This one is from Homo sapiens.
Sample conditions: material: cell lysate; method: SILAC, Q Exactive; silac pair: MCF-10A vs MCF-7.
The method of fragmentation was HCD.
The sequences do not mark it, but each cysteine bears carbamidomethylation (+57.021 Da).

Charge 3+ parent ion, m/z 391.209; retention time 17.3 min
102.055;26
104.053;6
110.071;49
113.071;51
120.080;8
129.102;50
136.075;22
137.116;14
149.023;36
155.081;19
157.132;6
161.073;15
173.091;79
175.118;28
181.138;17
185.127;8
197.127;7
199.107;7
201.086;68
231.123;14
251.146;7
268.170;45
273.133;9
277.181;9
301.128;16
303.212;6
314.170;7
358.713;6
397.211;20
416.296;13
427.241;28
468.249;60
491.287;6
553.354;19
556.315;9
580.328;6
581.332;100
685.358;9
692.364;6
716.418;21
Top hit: [+43.0058]-M[+15.9949]KHYHLKR
Conf.: almost certain, 99%
Next best: none in contention
Theoretical neutral mass: 1170.6080 Da
Intensity explained: 25%
From protein: Large ribosomal subunit protein uL15 (RPL27A, P46776)
Position in protein: 58-65
Organism: Homo sapiens
Identified fragments:
- 104.053: Imm-M
- 110.071: Imm-H
- 136.075: Imm-Y
- 175.118: y1
- 277.181: y4²⁺
- 301.128: b2-H2O
- 303.212: y2
- 358.713: y5²⁺
- 416.296: y3
- 427.241: y6²⁺
- 491.287: y7²⁺
- 553.354: y4
- 716.418: y5